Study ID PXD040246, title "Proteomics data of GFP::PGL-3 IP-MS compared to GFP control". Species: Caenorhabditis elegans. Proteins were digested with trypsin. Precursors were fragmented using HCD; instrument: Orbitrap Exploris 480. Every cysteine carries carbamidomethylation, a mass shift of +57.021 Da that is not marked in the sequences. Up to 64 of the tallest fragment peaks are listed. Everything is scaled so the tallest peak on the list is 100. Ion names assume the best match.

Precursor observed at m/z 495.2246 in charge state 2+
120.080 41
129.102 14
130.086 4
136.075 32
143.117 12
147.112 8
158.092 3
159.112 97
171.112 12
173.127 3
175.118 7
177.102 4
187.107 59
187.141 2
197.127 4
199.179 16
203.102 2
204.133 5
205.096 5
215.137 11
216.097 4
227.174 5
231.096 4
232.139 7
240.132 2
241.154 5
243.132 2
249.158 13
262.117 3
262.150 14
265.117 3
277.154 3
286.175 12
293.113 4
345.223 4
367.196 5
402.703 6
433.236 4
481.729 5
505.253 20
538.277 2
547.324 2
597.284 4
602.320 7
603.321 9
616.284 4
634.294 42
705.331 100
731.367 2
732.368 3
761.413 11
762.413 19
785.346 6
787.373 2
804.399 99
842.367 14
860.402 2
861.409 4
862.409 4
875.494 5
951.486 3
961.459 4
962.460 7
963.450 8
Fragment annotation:
ion	m/z
y1 +K	147.11
y2 +G	204.13
y3 +Y	367.20
y5 +TE	597.28
y7 +GM	785.35
y8 +G	842.37
b2 +FG	205.10
b3 +G	262.12
y1-H2O	129.10
y1-NH3	130.09
y2-NH3	187.11
a2	177.10
Imm-F	120.08
Imm-Y	136.08
Best hit: FGGMTEYGK [99%]
Elemental formula: C44H64N10O14S | Bond coverage: 7 of 8 | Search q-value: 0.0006 | Order not shown by the fragments: T5-E6